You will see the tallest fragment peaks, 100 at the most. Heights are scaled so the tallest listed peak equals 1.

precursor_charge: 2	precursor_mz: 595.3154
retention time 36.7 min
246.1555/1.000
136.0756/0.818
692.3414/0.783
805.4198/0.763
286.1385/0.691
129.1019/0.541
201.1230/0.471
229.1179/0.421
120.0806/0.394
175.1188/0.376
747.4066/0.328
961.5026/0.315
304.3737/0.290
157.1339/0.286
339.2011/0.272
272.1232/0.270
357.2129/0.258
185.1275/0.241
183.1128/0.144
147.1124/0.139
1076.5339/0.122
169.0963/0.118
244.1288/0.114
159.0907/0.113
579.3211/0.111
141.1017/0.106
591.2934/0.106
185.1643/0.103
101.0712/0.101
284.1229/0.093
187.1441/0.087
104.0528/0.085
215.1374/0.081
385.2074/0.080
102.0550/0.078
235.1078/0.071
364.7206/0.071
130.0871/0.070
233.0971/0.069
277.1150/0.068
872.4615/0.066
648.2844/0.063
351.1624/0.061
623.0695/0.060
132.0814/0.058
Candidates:
1) IDGVLTMVDAR 99%
Calculated monoisotopic mass: 1188.6173 Da; Error: -0.8 ppm; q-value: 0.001; Residues whose order the peaks leave open: M7-D9
Labelled peaks:
- 104.0528: M immonium
- 175.1188: y1
- 187.1441: int. LT-CO
- 201.1230: a2
- 215.1374: int. LT
- 229.1179: b2
- 233.0971: int. TM
- 246.1555: y2
- 272.1232: int. DGV
- 286.1385: b3
- 357.2129: a4
- 385.2074: b4
- 591.2934: y5
- 692.3414: y6
- 805.4198: y7
- 961.5026: y9
- 1076.5339: y10

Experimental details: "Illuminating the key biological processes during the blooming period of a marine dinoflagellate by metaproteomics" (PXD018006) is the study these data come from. Taxonomy: Prorocentrum donghaiense. Trypsin digestion, Strata-X C18 desalting, high-pH reversed-phase fractionation into 10 fractions, each analysed twice by nano-LC-MS/MS on a Q Exactive HF, data-dependent top-30 acquisition, label-free. The sample: material: cells (field phytoplankton); setting: coastal sea, dinoflagellate bloom area; extract: tryptic peptides, high-pH reversed-phase fraction. The proteins were cleaved with trypsin. These are HCD spectra acquired on Q Exactive HF.